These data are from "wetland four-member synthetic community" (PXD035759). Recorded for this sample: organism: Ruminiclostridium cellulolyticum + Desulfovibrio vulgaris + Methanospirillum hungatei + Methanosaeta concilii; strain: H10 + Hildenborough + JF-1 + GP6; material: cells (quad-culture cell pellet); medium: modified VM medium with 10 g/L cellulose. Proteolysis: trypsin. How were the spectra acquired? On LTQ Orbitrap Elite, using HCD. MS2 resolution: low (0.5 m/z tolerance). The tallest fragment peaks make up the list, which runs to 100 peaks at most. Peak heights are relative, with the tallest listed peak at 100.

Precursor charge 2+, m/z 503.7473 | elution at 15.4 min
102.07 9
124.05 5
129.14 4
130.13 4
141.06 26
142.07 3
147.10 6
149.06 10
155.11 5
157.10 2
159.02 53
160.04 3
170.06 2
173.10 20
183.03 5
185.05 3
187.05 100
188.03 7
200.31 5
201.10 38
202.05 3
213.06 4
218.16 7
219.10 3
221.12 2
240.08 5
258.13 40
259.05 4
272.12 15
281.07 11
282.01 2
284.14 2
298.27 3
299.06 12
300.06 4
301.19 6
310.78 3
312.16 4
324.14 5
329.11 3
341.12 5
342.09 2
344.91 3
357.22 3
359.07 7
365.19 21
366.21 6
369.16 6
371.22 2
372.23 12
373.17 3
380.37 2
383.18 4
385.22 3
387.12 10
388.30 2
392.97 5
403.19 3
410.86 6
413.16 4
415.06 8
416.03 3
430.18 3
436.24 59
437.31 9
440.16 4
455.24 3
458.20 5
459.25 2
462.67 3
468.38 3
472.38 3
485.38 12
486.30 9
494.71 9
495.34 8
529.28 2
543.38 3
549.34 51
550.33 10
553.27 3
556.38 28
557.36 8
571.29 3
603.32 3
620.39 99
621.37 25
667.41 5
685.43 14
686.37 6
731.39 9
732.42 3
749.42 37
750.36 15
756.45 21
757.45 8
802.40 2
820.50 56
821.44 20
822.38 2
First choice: GEAEALAM[+15.9949]AK (confidence 99%)
Elemental formula: C41H71N11O16S
Calculated monoisotopic mass: 1005.4801 Da
Explained intensity: 64%
Cleavages seen: 8 of 9
Organism: Ruminiclostridium cellulolyticum
Residues whose order the peaks leave open: G1-E2
Ions assigned: 129.14 -> y1-H2O | 130.13 -> y1-NH3 | 147.10 -> y1 | 159.02 -> a2 | 187.05 -> b2 | 201.10 -> y2-NH3 | 218.16 -> y2 | 240.08 -> b3-H2O | 258.13 -> b3 | 365.19 -> y3 | 366.21 -> y3 iso1 | 369.16 -> b4-H2O | 387.12 -> b4 | 388.30 -> b4 iso1 | 436.24 -> y4 | 437.31 -> y4 iso1 | 440.16 -> b5-H2O | 458.20 -> b5 | 494.71 -> precursor-H2O++ | 549.34 -> y5 | 550.33 -> y5 iso1 | 553.27 -> b6-H2O | 571.29 -> b6 | 603.32 -> y6-NH3 | 620.39 -> y6 | 621.37 -> y6 iso1 | 731.39 -> y7-H2O | 749.42 -> y7 | 750.36 -> y7 iso1 | 802.40 -> y8-H2O | 820.50 -> y8 | 821.44 -> y8 iso1